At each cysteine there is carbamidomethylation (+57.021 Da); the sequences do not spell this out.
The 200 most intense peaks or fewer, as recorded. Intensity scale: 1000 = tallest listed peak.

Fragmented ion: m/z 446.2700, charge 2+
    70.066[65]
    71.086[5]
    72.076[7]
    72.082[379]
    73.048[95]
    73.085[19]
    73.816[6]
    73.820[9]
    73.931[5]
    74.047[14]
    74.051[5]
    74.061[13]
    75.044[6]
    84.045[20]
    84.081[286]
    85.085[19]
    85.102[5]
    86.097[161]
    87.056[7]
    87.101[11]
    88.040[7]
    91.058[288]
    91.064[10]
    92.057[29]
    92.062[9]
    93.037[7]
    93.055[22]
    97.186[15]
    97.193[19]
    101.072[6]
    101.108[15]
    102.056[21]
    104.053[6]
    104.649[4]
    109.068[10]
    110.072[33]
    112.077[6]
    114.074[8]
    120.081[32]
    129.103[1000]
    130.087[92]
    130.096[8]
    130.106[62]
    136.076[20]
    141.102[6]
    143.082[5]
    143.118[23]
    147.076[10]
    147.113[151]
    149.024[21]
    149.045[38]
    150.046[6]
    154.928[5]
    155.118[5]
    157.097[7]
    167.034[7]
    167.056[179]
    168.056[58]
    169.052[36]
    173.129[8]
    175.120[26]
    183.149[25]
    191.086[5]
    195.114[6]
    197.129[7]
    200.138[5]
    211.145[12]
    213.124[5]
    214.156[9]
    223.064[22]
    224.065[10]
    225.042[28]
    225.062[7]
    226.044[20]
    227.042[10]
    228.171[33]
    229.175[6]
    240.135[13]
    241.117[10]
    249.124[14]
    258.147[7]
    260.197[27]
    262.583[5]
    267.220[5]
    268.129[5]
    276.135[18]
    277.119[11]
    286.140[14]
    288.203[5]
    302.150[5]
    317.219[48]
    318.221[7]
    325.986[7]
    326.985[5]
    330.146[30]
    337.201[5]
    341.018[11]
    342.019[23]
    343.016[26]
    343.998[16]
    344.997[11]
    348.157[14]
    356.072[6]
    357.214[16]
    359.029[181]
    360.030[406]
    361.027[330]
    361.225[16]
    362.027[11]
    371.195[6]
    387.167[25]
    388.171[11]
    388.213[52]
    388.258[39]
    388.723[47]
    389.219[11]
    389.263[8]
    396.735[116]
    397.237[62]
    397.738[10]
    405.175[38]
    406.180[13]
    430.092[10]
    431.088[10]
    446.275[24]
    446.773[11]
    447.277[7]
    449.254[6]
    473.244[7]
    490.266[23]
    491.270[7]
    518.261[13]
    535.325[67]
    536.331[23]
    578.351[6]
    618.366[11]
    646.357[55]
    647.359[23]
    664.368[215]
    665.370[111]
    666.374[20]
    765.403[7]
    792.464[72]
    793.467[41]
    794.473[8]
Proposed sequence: VKEFAGIK (firm)
Modified residues: none | Cleavages seen: 7 of 7 | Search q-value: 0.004 | Precursor neutral mass: 890.525 Da | Order taken from the database: none
Fragment assignments:
* 72.082 = immonium V
* 73.085 = immonium V isotope
* 84.045 = immonium E-H2O
* 84.081 = immonium K-NH3
* 85.085 = immonium K-NH3 isotope
* 86.097 = immonium L/I
* 87.101 = immonium L/I isotope
* 101.108 = immonium K
* 102.056 = immonium E
* 120.081 = immonium F
* 129.103 = y1-H2O
* 130.087 = y1-NH3
* 130.106 = y1-H2O isotope
* 147.113 = y1
* 211.145 = b2-NH3
* 228.171 = b2
* 229.175 = b2 isotope
* 260.197 = y2
* 276.135 = int(FAG)
* 317.219 = y3
* 318.221 = y3 isotope
* 330.146 = int(EFA-H2O)
* 348.157 = int(EFA)
* 357.214 = b3
* 388.258 = y4
* 389.219 = int(FAGI)
* 389.263 = y4 isotope
* 396.735 = y7++
* 397.237 = y7++ isotope
* 397.738 = y7++ 2nd isotope
* 405.175 = int(EFAG)
* 406.180 = int(EFAG) isotope
* 535.325 = y5
* 536.331 = y5 isotope
* 646.357 = y6-H2O
* 647.359 = y6-H2O isotope
* 664.368 = y6
* 665.370 = y6 isotope
* 666.374 = y6 2nd isotope
* 792.464 = y7
* 793.467 = y7 isotope
* 794.473 = y7 2nd isotope

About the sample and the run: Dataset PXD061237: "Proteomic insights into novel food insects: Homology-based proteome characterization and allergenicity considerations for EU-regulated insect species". Six edible insect species were profiled by nanoflow LC-MS/MS to build homology-based protein databases and detect allergens. The design compares species rather than treatments. Conditions of this sample: material: dried whole insect powder. Cleaved with trypsin. Instrument of acquisition: Q Exactive HF.